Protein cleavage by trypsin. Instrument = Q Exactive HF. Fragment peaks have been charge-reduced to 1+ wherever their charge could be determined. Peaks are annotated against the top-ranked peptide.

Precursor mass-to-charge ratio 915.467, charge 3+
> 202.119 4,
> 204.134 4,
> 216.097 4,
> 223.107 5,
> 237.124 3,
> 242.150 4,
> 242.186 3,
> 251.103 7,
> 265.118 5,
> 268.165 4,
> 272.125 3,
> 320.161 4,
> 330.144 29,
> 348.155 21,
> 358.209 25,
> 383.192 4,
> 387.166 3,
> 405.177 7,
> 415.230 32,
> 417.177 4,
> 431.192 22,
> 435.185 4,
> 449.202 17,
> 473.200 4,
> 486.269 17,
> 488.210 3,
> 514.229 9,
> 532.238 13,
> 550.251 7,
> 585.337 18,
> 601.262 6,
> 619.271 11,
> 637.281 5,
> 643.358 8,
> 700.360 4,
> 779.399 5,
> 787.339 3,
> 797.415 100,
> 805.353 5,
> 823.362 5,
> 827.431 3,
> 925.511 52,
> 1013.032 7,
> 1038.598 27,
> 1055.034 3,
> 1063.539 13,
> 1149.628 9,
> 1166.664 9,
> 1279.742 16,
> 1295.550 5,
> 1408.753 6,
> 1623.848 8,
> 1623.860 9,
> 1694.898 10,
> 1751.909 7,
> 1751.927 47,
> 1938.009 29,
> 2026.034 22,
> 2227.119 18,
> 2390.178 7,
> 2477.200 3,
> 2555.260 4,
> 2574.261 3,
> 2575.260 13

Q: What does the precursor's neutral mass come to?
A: The expression (m/z − 1.00728) × 3 evaluates to 2743.379 Da.

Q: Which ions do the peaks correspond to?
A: y9 (797.415) | y10 (925.511) | y18 (1751.927) | y5 (415.230) | internal PSY-H2O (330.144) | y19 (1938.009) | y11 (1038.598) | y4 (358.209) | internal PSY (348.155) | y22 (2227.119) | y7 (585.337) | y6 (486.269) | internal PSYT (449.202) | y13 (1279.742) | y21^2 (1063.539) | y17 (1694.898) | y12-NH3 (1149.628) | y12 (1166.664) | y16 (1623.860) | internal PSYTT (550.251) | internal SY (251.103) | y20^2 (1013.032) | y23 (2390.178) | y14 (1408.753) | internal SY-CO (223.107) | internal YT (265.118) | internal PSYTTS (637.281) | y9-H2O (779.399) | y8 (700.360) | y2 (204.134) | b3 (268.165) | internal TN (216.097) | internal LQ (242.150) | internal PDVA (383.192) | y21-NH3^2 (1055.034) | y24 (2477.200) | internal IK (242.186) | internal YT-CO (237.124) | y25 (2574.261)

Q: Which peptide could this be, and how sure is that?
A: GIPSYTTSWGATNELQIKPDVAGPGGK
Confidence: very high
Other candidates: nothing close

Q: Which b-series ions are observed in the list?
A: b3.

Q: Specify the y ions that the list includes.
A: y2, y4, y5, y6, y7, y8, y9, y10, y11, y12, y13, y14, y16, y17, y18, y19, y20, y21, y22, y23, y24 and y25.